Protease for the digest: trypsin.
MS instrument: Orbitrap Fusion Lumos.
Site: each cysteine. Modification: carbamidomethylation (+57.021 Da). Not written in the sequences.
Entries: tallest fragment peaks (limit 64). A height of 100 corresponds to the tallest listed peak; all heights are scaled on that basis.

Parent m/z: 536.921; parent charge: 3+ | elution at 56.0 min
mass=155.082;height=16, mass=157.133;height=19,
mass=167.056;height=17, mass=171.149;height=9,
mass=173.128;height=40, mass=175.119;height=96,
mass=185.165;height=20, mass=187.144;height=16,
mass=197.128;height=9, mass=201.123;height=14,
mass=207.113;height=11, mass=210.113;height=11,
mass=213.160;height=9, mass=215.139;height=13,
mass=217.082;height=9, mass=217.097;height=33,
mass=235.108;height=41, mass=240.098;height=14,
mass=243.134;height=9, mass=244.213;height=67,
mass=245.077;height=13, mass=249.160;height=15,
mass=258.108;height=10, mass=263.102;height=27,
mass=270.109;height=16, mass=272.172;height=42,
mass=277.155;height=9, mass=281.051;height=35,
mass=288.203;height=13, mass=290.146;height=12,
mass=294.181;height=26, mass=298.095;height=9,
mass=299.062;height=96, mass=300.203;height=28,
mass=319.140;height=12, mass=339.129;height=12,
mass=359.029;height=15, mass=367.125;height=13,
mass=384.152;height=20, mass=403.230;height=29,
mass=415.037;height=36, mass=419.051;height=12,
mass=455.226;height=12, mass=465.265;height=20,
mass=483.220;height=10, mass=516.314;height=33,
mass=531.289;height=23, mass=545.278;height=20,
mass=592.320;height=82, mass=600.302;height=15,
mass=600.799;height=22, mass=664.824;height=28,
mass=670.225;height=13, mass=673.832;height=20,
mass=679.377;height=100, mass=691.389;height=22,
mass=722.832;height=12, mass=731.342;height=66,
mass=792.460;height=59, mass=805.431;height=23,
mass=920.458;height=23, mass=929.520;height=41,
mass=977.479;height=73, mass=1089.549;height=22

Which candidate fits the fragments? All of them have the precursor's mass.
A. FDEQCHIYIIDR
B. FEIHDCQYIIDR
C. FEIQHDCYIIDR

FDEQCHIYIIDR, option A. Tally of matched b and y ions: 13 for A, 6 for B and 6 for C.

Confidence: very strong
Fragment ions:
* 175.119 = y1
* 290.146 = y2
* 403.230 = y3
* 516.314 = y4
* 679.377 = y5
* 792.460 = y6
* 929.520 = y7
* 465.265 = y7++
* 1089.549 = y8
* 545.278 = y8++
* 673.832 = y10++
* 731.342 = y11++
* 263.102 = b2
* 600.302 = y9-H2O++
* 600.799 = y9-NH3++
* 664.824 = y10-H2O++
* 722.832 = y11-NH3++
* 235.108 = a2